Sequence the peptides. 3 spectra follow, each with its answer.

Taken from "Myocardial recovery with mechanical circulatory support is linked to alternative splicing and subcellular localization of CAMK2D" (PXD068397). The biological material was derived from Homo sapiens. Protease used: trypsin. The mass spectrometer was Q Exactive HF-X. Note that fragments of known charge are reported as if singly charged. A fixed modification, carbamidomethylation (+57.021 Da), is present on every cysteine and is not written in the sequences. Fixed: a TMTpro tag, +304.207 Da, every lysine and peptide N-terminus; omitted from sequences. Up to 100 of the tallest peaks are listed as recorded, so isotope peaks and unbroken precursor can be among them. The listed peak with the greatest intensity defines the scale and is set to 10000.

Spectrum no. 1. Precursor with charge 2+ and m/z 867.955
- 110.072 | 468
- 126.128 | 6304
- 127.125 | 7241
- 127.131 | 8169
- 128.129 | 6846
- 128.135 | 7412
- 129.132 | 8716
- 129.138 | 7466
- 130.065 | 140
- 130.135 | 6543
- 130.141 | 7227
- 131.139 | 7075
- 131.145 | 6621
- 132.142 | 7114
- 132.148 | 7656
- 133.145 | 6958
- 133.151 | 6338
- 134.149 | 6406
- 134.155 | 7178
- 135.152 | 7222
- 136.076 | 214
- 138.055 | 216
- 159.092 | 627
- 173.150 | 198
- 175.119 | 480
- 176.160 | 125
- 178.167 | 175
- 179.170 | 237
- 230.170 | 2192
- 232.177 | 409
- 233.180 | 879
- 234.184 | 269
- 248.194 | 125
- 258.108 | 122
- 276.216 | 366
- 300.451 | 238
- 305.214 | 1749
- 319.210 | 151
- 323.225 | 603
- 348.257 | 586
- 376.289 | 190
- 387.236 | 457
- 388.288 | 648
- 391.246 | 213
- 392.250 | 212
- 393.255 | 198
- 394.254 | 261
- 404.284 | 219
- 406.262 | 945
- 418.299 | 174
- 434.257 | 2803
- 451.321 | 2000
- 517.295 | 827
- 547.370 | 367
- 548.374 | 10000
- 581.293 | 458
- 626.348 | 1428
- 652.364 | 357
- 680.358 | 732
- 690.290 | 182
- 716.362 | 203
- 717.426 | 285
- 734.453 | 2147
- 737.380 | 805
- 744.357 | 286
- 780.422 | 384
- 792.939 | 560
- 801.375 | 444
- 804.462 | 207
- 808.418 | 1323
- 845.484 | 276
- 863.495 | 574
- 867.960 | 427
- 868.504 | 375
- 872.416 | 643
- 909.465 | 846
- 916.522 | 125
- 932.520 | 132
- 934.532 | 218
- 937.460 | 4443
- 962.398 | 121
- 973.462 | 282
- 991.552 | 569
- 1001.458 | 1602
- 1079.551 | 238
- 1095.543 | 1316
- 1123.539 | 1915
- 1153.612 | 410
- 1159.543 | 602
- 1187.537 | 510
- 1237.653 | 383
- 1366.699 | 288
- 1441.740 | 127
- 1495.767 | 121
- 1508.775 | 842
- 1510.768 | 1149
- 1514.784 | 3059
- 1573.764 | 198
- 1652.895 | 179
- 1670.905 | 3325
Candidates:
* EM[+15.9949]YGAEWPK, secure, 99%
Theoretical neutral mass: 1733.8944 Da | Protein: Glycolipid transfer protein (GLTP, Q9NZD2) | Protein's organism: Homo sapiens | Neutral mass: 1733.895 Da
Peaks accounted for:
126.128	reporter ion
127.125	reporter ion
127.131	reporter ion
128.129	reporter ion
128.135	reporter ion
129.132	reporter ion
129.138	reporter ion
130.135	reporter ion
130.141	reporter ion
131.139	reporter ion
131.145	reporter ion
132.142	reporter ion
132.148	reporter ion
133.145	reporter ion
133.151	reporter ion
134.149	reporter ion
134.155	reporter ion
135.152	reporter ion
136.076	imm(Y)
159.092	imm(W)
258.108	int(GAE)
305.214	intact tag
406.262	a1
434.257	b1
451.321	y1
517.295	b2-CH4SO
548.374	y2
581.293	b2
680.358	b3-CH4SO
716.362	a3
717.426	y3-NH3
734.453	y3
737.380	b4-CH4SO
744.357	b3
801.375	b4
808.418	b5-CH4SO
845.484	y4-H2O
863.495	y4
867.960	parent²⁺
872.416	b5
916.522	y5-H2O
934.532	y5
937.460	b6-CH4SO
973.462	a6
991.552	y6
1001.458	b6
1123.539	b7-CH4SO
1159.543	a7
1187.537	b7
1237.653	y8-CH4SO

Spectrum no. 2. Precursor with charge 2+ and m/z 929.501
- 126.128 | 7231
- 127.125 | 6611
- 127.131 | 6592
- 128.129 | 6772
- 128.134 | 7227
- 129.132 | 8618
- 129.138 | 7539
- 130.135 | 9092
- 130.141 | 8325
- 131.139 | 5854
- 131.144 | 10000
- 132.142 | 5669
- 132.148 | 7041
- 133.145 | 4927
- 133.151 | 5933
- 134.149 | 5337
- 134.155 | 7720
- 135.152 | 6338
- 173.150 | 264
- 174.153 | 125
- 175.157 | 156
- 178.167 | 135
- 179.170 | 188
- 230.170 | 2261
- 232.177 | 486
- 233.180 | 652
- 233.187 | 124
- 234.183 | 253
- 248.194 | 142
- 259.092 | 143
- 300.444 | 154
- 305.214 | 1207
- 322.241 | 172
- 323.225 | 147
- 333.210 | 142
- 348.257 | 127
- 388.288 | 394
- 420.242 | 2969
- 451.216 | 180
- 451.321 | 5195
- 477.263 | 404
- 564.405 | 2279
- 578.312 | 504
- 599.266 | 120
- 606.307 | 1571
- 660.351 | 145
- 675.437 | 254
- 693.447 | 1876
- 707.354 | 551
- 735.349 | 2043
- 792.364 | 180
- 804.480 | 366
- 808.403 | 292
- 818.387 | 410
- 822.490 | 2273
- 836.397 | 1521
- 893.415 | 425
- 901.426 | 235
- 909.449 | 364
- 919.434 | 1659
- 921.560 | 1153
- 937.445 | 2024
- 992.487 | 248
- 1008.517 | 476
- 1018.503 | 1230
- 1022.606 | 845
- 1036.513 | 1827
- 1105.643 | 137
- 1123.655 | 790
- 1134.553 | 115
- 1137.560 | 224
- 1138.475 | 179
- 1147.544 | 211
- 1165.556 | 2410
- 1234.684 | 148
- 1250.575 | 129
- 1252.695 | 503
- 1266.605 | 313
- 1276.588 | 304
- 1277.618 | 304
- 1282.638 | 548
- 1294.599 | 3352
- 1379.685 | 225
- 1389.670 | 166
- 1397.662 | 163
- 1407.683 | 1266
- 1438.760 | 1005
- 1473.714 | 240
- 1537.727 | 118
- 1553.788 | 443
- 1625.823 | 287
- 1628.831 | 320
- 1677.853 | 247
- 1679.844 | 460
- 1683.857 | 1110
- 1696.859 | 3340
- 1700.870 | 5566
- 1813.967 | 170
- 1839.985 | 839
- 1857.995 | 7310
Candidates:
* DGEETTVEEIK, secure, 99%
Theoretical neutral mass: 1856.9864 Da | Protein: Medium-chain acyl-CoA ligase ACSF2, mitochondrial (ACSF2, Q96CM8) | Protein's organism: Homo sapiens | Neutral mass: 1856.987 Da
Peaks accounted for:
126.128	reporter ion
127.125	reporter ion
127.131	reporter ion
128.129	reporter ion
128.134	reporter ion
129.132	reporter ion
129.138	reporter ion
130.135	reporter ion
130.141	reporter ion
131.139	reporter ion
131.144	reporter ion
132.142	reporter ion
132.148	reporter ion
133.145	reporter ion
133.151	reporter ion
134.149	reporter ion
134.155	reporter ion
135.152	reporter ion
259.092	int(EE)
305.214	intact tag
420.242	b1
451.321	y1
477.263	b2
564.405	y2
578.312	a3
606.307	b3
675.437	y3-H2O
693.447	y3
707.354	a4
735.349	b4
804.480	y4-H2O
808.403	a5
818.387	b5-H2O
822.490	y4
836.397	b5
909.449	a6
919.434	b6-H2O
921.560	y5
937.445	b6
1008.517	a7
1018.503	b7-H2O
1022.606	y6
1036.513	b7
1105.643	y7-H2O
1123.655	y7
1137.560	a8
1147.544	b8-H2O
1165.556	b8
1234.684	y8-H2O
1252.695	y8
1266.605	a9
1276.588	b9-H2O
1294.599	b9
1379.685	a10
1389.670	b10-H2O
1407.683	b10
1438.760	y10
1857.995	parent

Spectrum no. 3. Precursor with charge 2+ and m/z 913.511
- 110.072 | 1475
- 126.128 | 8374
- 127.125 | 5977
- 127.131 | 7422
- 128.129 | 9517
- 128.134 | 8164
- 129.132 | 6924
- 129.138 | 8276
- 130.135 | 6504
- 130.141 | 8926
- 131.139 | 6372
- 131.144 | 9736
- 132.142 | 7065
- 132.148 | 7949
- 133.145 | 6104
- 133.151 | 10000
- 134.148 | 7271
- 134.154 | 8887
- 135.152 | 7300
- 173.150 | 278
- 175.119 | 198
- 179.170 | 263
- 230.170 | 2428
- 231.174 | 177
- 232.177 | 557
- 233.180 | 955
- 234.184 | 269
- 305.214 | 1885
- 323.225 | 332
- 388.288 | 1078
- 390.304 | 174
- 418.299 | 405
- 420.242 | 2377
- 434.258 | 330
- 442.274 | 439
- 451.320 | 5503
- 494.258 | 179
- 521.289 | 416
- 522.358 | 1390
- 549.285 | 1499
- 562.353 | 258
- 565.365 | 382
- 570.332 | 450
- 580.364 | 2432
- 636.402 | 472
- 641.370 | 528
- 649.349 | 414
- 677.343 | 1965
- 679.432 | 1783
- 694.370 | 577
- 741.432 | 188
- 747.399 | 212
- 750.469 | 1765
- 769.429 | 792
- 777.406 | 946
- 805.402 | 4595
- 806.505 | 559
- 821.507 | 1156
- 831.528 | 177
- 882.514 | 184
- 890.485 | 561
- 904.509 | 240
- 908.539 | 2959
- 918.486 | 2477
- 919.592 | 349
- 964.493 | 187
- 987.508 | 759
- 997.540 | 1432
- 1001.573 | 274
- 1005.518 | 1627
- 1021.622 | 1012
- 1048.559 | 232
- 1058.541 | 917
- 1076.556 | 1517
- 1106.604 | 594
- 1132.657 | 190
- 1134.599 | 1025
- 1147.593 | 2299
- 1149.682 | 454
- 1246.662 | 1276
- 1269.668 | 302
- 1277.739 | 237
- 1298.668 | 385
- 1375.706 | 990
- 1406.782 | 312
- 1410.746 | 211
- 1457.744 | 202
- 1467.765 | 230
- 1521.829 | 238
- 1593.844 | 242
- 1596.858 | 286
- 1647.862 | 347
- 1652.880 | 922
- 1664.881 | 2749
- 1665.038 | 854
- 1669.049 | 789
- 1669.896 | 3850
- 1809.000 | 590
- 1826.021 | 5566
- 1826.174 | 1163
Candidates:
* DEQQISAAVEK, secure, 99%
Theoretical neutral mass: 1825.0078 Da | Protein: Hydroxysteroid dehydrogenase-like protein 2 (HSDL2, Q6YN16) | Protein's organism: Homo sapiens | Neutral mass: 1825.007 Da
Peaks accounted for:
126.128	reporter ion
127.125	reporter ion
127.131	reporter ion
128.129	reporter ion
128.134	reporter ion
129.132	reporter ion
129.138	reporter ion
130.135	reporter ion
130.141	reporter ion
131.139	reporter ion
131.144	reporter ion
132.142	reporter ion
132.148	reporter ion
133.145	reporter ion
133.151	reporter ion
134.148	reporter ion
134.154	reporter ion
135.152	reporter ion
305.214	intact tag
420.242	b1
451.320	y1
521.289	a2
549.285	b2
562.353	y2-H2O
580.364	y2
649.349	a3
677.343	b3
679.432	y3
750.469	y4
777.406	a4
805.402	b4
821.507	y5
904.509	parent-H2O²⁺
908.539	y6
918.486	b5
987.508	b6-H2O
1005.518	b6
1021.622	y7
1048.559	a7
1058.541	b7-H2O
1076.556	b7
1132.657	y8-NH3
1147.593	b8
1149.682	y8
1246.662	b9
1277.739	y9
1375.706	b10
1406.782	y10
1826.021	parent